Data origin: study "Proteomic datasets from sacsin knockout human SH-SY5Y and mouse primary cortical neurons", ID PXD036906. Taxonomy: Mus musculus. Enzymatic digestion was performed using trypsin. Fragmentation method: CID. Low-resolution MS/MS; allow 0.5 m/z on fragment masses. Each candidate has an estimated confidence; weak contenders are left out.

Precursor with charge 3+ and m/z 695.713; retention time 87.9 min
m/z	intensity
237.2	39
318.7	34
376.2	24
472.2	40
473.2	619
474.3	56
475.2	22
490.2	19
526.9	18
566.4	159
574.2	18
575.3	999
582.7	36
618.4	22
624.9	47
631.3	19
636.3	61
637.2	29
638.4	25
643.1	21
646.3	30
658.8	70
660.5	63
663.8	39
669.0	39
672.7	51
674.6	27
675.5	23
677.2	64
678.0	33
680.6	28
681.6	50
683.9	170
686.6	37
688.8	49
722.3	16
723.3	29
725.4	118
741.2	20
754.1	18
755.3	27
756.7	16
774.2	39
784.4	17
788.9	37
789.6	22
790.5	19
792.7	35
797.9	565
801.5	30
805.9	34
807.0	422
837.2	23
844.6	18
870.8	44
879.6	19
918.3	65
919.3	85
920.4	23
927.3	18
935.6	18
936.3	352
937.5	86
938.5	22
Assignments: y1 (376.2); y2 (473.2); y3 (636.3); y9^2 (575.3); y10^2 (624.9); y12^2 (755.3); y13^2 (805.9); b6 (723.3); b7 (837.2); b14^2 (725.4); b15^2 (807.0); y9-H2O^2 (566.4); b8-NH3 (919.3); b15-H2O^2 (797.9); y15^2 or b8 (936.3); y2 isotope (474.3); y3 isotope (637.2); b8-NH3 isotope (920.4)
Best hit: TLLFTFNVPGSGNTYPK[TMT6plex]
Conf.: 99%
Chemical formula: C95[13C]4H150N21[15N]O27 | Intensity explained: 69% | Cleavages seen: 8 of 16 | Source protein: PAT complex subunit CCDC47 (Ccdc47, Q9D024)